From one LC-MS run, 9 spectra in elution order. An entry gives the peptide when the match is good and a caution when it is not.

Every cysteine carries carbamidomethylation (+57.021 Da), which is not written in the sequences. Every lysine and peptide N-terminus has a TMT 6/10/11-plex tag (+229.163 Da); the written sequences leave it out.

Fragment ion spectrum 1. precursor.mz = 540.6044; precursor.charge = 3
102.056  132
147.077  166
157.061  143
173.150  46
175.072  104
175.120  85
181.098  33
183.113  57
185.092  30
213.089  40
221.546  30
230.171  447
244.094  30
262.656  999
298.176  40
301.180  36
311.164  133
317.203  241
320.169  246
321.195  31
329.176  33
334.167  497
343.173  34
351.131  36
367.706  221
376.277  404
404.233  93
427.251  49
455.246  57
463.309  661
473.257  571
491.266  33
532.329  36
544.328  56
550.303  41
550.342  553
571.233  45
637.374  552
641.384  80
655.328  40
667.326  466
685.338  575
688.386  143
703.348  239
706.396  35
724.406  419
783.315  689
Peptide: SSS(ph)PDLSSSSK (95%)
Organism: Mus musculus
Identified fragments: 376.277 -> y1 | 463.309 -> y2 | 550.342 -> y3 | 637.374 -> y4 | 724.406 -> y5 | 317.203 -> b1 | 404.233 -> b2 | 571.233 -> b3 | 783.315 -> b5 | 532.329 -> y3-H2O | 706.396 -> y5-H2O | 473.257 -> b3-H3PO4 | 685.338 -> b5-H3PO4 | 147.077 -> int. SS-CO | 157.061 -> int. SS-H2O | 175.072 -> int. SS | 185.092 -> int. PD-CO | 213.089 -> int. PD | 230.171 -> intact tag

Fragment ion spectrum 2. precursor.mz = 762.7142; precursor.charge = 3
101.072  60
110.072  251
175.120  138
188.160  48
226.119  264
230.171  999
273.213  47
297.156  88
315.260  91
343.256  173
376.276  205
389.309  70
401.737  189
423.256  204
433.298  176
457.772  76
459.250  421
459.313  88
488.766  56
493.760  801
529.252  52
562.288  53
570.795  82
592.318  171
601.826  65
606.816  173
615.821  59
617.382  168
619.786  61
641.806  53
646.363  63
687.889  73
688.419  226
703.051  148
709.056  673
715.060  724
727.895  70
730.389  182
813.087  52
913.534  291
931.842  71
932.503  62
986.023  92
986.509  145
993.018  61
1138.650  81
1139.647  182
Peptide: LSSERDS(ph)PGAPQAGTM(ox)K (90%)
Organism: Mus musculus
Identified fragments: 376.276 -> y1 | 601.826 -> y10²⁺ | 343.256 -> b1 | 646.363 -> b4 | 401.737 -> b5²⁺ | 459.250 -> b6²⁺ | 619.786 -> b9²⁺ | 459.313 -> y2-CH4SO | 617.382 -> y4-CH4SO | 688.419 -> y5-CH4SO | 913.534 -> y7-CH4SO | 1138.650 -> y10-CH4SO | 986.509 -> b7-H3PO4 | 493.760 -> b7-H3PO4²⁺ | 570.795 -> b9-H3PO4²⁺ | 315.260 -> a1 | 226.119 -> int. PGA | 297.156 -> int. APQ | 101.072 -> immonium Q | 230.171 -> intact tag

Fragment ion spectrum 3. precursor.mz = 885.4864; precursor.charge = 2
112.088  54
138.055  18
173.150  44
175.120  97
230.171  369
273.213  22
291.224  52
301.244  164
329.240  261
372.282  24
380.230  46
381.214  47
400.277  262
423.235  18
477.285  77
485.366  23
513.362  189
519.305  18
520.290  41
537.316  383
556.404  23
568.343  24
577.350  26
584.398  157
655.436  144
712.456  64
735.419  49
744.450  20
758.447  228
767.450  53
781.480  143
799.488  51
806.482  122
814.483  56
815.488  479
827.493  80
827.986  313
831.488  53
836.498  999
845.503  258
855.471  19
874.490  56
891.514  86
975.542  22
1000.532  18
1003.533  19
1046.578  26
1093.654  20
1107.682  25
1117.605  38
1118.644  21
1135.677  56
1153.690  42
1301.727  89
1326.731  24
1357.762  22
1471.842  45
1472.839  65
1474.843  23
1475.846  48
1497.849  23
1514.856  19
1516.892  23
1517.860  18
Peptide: VALAAGS(ph)PTRPPPAR (98%)
Organism: Mus musculus
Identified fragments: 175.120 -> y1 | 537.316 -> y5 | 891.514 -> y8 | 329.240 -> b1 | 400.277 -> b2 | 513.362 -> b3 | 584.398 -> b4 | 655.436 -> b5 | 712.456 -> b6 | 423.235 -> y4-NH3 | 520.290 -> y5-NH3 | 874.490 -> y8-NH3 | 781.480 -> b7-H3PO4 | 1135.677 -> b10-H3PO4 | 568.343 -> b10-H3PO4²⁺ | 301.244 -> a1 | 372.282 -> a2 | 485.366 -> a3 | 556.404 -> a4 | 836.498 -> precursor-H3PO4²⁺ | 112.088 -> immonium R-NH3 | 230.171 -> intact tag

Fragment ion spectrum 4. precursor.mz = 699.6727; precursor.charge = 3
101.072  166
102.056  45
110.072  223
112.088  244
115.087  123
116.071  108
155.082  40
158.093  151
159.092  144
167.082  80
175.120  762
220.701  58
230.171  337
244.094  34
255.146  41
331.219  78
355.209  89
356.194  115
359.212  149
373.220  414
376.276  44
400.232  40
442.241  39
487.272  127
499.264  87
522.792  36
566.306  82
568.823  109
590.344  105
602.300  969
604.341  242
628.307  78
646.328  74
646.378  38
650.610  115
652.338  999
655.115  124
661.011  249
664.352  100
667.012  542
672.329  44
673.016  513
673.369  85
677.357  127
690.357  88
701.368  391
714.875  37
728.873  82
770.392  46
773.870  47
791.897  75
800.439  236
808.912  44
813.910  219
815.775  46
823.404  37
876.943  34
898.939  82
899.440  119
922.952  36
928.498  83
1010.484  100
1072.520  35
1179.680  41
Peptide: EQDVVQGWRETS(ph)PTR (90%); or EQDVVQGWRET(ph)SPTR (5%)
The doubt is over which residue is modified.
Organism: Mus musculus
Identified fragments (top candidate): 175.120 -> y1 | 373.220 -> y3 | 359.212 -> b1 | 487.272 -> b2 | 602.300 -> b3 | 701.368 -> b4 | 800.439 -> b5 | 928.498 -> b6 | 664.352 -> b9²⁺ | 728.873 -> b10²⁺ | 158.093 -> y1-NH3 | 355.209 -> y3-H2O | 356.194 -> y3-NH3 | 442.241 -> y4-H3PO4 | 672.329 -> y6-H3PO4 | 770.392 -> b11-H2O²⁺ | 813.910 -> b12-H3PO4²⁺ | 331.219 -> a1 | 673.369 -> a4 | 667.012 -> precursor-H3PO4³⁺ | 244.094 -> int. QD | 101.072 -> immonium Q | 102.056 -> immonium E | 112.088 -> immonium R-NH3 | 159.092 -> immonium W | 230.171 -> intact tag

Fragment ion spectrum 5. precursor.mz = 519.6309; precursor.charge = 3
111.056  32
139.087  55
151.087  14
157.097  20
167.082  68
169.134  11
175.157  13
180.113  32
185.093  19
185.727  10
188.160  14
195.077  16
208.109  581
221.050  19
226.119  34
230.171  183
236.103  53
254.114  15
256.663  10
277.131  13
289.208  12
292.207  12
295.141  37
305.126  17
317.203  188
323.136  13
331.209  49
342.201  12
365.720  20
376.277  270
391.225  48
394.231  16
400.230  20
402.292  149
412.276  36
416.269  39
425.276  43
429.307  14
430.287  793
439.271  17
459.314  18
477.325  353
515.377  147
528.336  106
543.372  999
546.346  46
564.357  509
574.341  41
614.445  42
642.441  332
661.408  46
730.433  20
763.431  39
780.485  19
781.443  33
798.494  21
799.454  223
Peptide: SLLVSS(ph)PSTK (90%); or SLLVS(ph)SPSTK (10%)
The doubt is over which residue is modified.
Organism: Mus musculus
Identified fragments (top candidate): 376.277 -> y1 | 477.325 -> y2 | 564.357 -> y3 | 661.408 -> y4 | 331.209 -> y4²⁺ | 317.203 -> b1 | 430.287 -> b2 | 543.372 -> b3 | 642.441 -> b4 | 459.314 -> y2-H2O | 546.346 -> y3-H2O | 730.433 -> y5-H3PO4 | 365.720 -> y5-H3PO4²⁺ | 412.276 -> b2-H2O | 798.494 -> b6-H3PO4 | 289.208 -> a1 | 402.292 -> a2 | 515.377 -> a3 | 614.445 -> a4 | 157.097 -> int. PS-CO | 167.082 -> int. PS-H2O | 185.093 -> int. PS | 230.171 -> intact tag

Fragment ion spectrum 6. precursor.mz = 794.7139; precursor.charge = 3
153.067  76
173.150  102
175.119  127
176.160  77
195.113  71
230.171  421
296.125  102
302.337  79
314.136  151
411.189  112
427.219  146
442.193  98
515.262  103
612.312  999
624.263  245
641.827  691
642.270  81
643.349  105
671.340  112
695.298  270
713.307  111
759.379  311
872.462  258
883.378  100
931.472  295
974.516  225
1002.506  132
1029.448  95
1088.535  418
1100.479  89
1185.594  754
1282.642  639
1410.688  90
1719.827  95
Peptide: ST(ph)GSASTAGAPPSELFPGPGER (70%); or S(ph)TGSASTAGAPPSELFPGPGER (30%)
The doubt is over which residue is modified.
Organism: Mus musculus
Identified fragments (top candidate): 175.119 -> y1 | 515.262 -> y5 | 612.312 -> y6 | 759.379 -> y7 | 872.462 -> y8 | 1088.535 -> y10 | 1185.594 -> y11 | 1282.642 -> y12 | 641.827 -> y12²⁺ | 1410.688 -> y14 | 642.270 -> b4 | 713.307 -> b5 | 1029.448 -> b9 | 1100.479 -> b10 | 624.263 -> b4-H2O | 695.298 -> b5-H2O | 883.378 -> b7-H2O | 931.472 -> b9-H3PO4 | 1002.506 -> b10-H3PO4 | 195.113 -> int. PP | 296.125 -> int. PSE-H2O | 314.136 -> int. PSE | 411.189 -> int. PPSE | 427.219 -> int. PSEL | 671.340 -> int. PPSELF | 230.171 -> intact tag

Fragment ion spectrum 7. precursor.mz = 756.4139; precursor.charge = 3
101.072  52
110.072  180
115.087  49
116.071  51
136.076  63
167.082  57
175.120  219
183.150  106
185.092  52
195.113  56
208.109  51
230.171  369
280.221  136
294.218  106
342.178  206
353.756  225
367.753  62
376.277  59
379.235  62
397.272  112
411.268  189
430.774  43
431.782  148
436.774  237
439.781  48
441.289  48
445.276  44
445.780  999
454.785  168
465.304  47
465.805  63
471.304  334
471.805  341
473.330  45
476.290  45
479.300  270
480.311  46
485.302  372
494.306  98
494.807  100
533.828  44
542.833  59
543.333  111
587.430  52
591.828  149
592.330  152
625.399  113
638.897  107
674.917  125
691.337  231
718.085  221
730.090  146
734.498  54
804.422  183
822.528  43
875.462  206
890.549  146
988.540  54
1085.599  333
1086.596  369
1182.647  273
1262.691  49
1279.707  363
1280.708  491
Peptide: KFSS(ph)PPPLAIGTSSPSR (98%)
Organism: Mus musculus
Identified fragments: 175.120 -> y1 | 691.337 -> y7 | 804.422 -> y8 | 875.462 -> y9 | 587.430 -> b1 | 294.218 -> b1²⁺ | 734.498 -> b2 | 367.753 -> b2²⁺ | 411.268 -> b3²⁺ | 988.540 -> b4 | 1085.599 -> b5 | 1182.647 -> b6 | 591.828 -> b6²⁺ | 1279.707 -> b7 | 342.178 -> y3-NH3 | 1262.691 -> y13-NH3 | 890.549 -> b4-H3PO4 | 445.780 -> b4-H3PO4²⁺ | 494.306 -> b5-H3PO4²⁺ | 542.833 -> b6-H3PO4²⁺ | 167.082 -> int. SP-H2O | 185.092 -> int. SP | 195.113 -> int. PP | 379.235 -> int. PPLA | 476.290 -> int. PPPLA | 230.171 -> intact tag | 494.807 -> b5-H3PO4²⁺ M+1 | 592.330 -> b6²⁺ M+1 | 1086.596 -> b5 M+1 | 1280.708 -> b7 M+1

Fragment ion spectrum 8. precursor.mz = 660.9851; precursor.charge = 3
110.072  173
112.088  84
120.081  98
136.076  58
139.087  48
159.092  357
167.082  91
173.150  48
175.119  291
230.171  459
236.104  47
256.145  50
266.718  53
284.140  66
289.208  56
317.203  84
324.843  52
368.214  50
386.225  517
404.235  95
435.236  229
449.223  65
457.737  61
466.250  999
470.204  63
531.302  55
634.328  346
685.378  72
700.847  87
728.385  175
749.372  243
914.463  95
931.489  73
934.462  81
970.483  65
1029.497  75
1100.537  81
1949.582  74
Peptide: SS(ph)PPWADWGPRPYR (90%)
Organism: Mus musculus
Identified fragments: 175.119 -> y1 | 435.236 -> y3 | 931.489 -> y7 | 466.250 -> y7²⁺ | 700.847 -> y11²⁺ | 749.372 -> y12²⁺ | 317.203 -> b1 | 728.385 -> y6-NH3 | 914.463 -> y7-NH3 | 457.737 -> y7-NH3²⁺ | 1029.497 -> y8-NH3 | 1100.537 -> y9-NH3 | 386.225 -> b2-H3PO4 | 289.208 -> a1 | 256.145 -> int. PW-CO | 284.140 -> int. PW | 470.204 -> int. PWAD | 112.088 -> immonium R-NH3 | 136.076 -> immonium Y | 159.092 -> immonium W | 230.171 -> intact tag

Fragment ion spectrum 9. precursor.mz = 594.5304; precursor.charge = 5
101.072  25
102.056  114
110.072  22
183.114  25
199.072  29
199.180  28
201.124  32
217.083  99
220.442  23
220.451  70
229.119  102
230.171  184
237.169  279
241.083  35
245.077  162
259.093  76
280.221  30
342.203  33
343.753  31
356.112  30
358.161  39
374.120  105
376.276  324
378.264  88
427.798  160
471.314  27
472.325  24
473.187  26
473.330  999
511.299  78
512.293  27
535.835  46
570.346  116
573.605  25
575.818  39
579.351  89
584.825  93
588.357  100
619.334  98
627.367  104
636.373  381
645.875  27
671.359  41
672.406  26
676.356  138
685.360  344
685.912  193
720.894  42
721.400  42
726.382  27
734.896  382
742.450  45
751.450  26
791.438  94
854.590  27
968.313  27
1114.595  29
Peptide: KVS(ph)VSESNVLLDEEVLTDPK (98%)
Organism: Mus musculus
Identified fragments: 376.276 -> y1 | 473.330 -> y2 | 237.169 -> y2²⁺ | 588.357 -> y3 | 343.753 -> b2²⁺ | 584.825 -> b6²⁺ | 685.360 -> b8²⁺ | 734.896 -> b9²⁺ | 791.438 -> b10²⁺ | 570.346 -> y3-H2O | 378.264 -> b3-H3PO4²⁺ | 854.590 -> b4-H3PO4 | 427.798 -> b4-H3PO4²⁺ | 471.314 -> b5-H3PO4²⁺ | 511.299 -> b5-H2O²⁺ | 535.835 -> b6-H3PO4²⁺ | 575.818 -> b6-H2O²⁺ | 579.351 -> b7-H3PO4²⁺ | 619.334 -> b7-H2O²⁺ | 636.373 -> b8-H3PO4²⁺ | 676.356 -> b8-H2O²⁺ | 685.912 -> b9-H3PO4²⁺ | 726.382 -> b9-NH3²⁺ | 742.450 -> b10-H3PO4²⁺ | 199.072 -> int. SE-H2O | 201.124 -> int. LD-CO | 217.083 -> int. SE | 229.119 -> int. LD | 241.083 -> int. EE-H2O | 245.077 -> int. DE | 259.093 -> int. EE | 342.203 -> int. LLD | 356.112 -> int. DEE-H2O | 358.161 -> int. LDE | 374.120 -> int. DEE | 473.187 -> int. DEEV | 102.056 -> immonium E | 230.171 -> intact tag

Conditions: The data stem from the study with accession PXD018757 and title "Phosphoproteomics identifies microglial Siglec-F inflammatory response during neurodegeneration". The sample analysed here came from Mus musculus. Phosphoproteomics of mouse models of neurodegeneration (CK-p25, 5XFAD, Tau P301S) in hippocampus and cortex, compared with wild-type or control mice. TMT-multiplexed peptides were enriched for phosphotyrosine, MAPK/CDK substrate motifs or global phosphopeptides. The digestion used trypsin. Fragmentation | HCD.